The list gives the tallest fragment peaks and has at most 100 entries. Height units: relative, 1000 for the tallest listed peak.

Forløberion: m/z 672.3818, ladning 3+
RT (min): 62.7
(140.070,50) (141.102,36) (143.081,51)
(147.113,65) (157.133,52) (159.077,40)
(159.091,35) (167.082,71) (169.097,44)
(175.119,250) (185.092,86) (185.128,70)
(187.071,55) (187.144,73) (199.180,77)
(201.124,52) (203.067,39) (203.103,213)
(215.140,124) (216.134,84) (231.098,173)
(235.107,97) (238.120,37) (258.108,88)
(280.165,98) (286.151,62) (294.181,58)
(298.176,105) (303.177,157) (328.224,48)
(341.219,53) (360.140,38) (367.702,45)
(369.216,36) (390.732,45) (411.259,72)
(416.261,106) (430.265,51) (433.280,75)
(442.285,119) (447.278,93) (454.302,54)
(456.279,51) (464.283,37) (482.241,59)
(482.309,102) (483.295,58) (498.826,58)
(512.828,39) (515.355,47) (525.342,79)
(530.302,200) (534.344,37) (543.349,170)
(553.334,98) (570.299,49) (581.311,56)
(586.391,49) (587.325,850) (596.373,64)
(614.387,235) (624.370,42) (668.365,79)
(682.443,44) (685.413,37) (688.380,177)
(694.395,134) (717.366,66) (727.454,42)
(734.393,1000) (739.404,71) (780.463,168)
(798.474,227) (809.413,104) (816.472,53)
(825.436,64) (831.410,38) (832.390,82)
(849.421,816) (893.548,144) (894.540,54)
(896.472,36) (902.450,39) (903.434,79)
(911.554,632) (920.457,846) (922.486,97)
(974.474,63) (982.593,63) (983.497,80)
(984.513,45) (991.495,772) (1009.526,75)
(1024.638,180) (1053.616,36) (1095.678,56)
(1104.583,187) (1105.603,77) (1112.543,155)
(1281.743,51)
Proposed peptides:
1. SKTLIAPSLLAADFGNLQR (99%)
Elemental formula: C90H151N25O27; Theoretical neutral mass: 2014.1211 Da; Intensity explained: 75%; Backbone bonds with an ion: 15 of 18; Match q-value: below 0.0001; Residues whose order the peaks leave open: S1-K2, T3-L4, P7-S8
Explained peaks:
m/z 141.102: int AP-CO
m/z 143.081: int AA
m/z 157.133: int IA-CO
m/z 159.077: int AD-CO
m/z 167.082: int PS-H2O
m/z 169.097: int AP
m/z 175.119: y1
m/z 185.092: int PS
m/z 185.128: int IA
m/z 187.071: int AD
m/z 187.144: int TL-CO
m/z 201.124: int SL
m/z 215.140: int TL
m/z 216.134: b2
m/z 258.108: int AAD
m/z 280.165: int PSL-H2O
m/z 286.151: y2-NH3
m/z 298.176: int PSL
m/z 303.177: y2
m/z 328.224: int TLI
m/z 367.702: y6++
m/z 369.216: int IAPS
m/z 390.732: b8-H2O++
m/z 411.259: int PSLL
m/z 416.261: y3
m/z 430.265: b4
m/z 447.278: b9-H2O++
m/z 456.279: b9++
m/z 512.828: b10++
m/z 515.355: a5
m/z 525.342: b5-H2O
m/z 530.302: y4
m/z 543.349: b5
m/z 553.334: int PSLLAA
m/z 570.299: y5-NH3
m/z 586.391: a6
m/z 587.325: y5
m/z 596.373: b6-H2O
m/z 614.387: b6
m/z 717.366: y6-NH3
m/z 734.393: y6
m/z 780.463: b8-H2O
m/z 798.474: b8
m/z 831.410: y7-H2O
m/z 832.390: y7-NH3
m/z 849.421: y7
m/z 893.548: b9-H2O
m/z 902.450: y8-H2O
m/z 903.434: y8-NH3
m/z 911.554: b9
m/z 920.457: y8
m/z 974.474: y9-NH3
m/z 991.495: y9
m/z 1024.638: b10
m/z 1095.678: b11
m/z 1104.583: y10
m/z 1281.743: b13

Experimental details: The specimen is from Maribacter sp. MAR_2009_72. Recorded for this sample: strain: MAR_2009_72 (DSM 29384); material: cells; medium: HaHa_100V with 0.3 g/L casamino acids; treatment: galactose; dose: 2 g/L; time: harvest at OD600 0.25. For digestion, trypsin was used. The instrument was Q Exactive HF, and the fragmentation method was HCD.